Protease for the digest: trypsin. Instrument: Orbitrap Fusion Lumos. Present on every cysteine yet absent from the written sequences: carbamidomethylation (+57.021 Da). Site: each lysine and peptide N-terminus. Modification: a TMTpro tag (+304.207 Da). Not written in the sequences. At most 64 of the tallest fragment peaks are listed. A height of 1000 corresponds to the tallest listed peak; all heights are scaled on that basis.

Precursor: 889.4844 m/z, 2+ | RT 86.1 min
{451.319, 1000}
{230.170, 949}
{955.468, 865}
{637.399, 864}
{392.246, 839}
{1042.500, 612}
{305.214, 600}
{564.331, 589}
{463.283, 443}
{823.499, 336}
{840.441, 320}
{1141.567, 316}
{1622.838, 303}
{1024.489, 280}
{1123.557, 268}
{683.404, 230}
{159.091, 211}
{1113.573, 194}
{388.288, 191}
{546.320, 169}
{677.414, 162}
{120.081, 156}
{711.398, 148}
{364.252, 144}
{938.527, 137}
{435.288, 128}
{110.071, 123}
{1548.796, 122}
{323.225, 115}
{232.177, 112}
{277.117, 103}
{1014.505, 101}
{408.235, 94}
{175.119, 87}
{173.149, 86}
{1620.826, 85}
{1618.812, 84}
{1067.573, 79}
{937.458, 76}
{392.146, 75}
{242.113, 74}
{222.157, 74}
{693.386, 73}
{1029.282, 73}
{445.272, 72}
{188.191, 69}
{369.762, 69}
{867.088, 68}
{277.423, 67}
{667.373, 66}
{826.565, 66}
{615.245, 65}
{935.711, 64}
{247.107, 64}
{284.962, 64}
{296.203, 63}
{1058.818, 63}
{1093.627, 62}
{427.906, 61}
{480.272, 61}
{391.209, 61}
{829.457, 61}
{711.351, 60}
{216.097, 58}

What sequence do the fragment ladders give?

Neutral precursor mass: 1776.954 Da, from m/z 889.4844 at charge 2+.

y series | from C-terminus | start H2O + H+ (19.018):
y1 451.319: +432.301 = K(+304.21)
y2 637.399: +186.080 = W
y4 823.499: +186.100 = possibly S + V
y5 938.527: +115.028 = D
y6 1067.573: +129.046 = E
MH+ - last y ion: 710.39 = a gap (residues unknown)

Beginning at a proton (1.007), read the b ions from the N-terminus:
b1 392.246: +391.239 = S with the terminal +304.21
b2 463.283: +71.037 = A
b3 564.331: +101.048 = T
b4 711.398: +147.067 = F
b5 840.441: +129.043 = E
b6 955.468: +115.027 = D
b7 1042.500: +87.032 = S
b8 1141.567: +99.067 = V
Remainder from the last b ion to MH+ minus water: 618.38 = possibly K(+304.21) + W

So the match is SATFEDSVWK, and its mass works out to 1776.954 Da.

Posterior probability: 99%
Peak identities: y1 at 451.319, y2 at 637.399, y4 at 823.499, y5 at 938.527, y6 at 1067.573, b1 at 392.246, b2 at 463.283, b3 at 564.331, b4 at 711.398, b5 at 840.441, b6 at 955.468, b7 at 1042.500, b8 at 1141.567, b2-H2O at 445.272, b3-H2O at 546.320, b4-H2O at 693.386, b6-H2O at 937.458, b7-H2O at 1024.489, b8-H2O at 1123.557, a1 at 364.252, a2 at 435.288, a4 at 683.404, a7 at 1014.505, a8 at 1113.573, FE internal at 277.117, FED internal at 392.146, F immonium at 120.081, W immonium at 159.091, tag ion at 305.214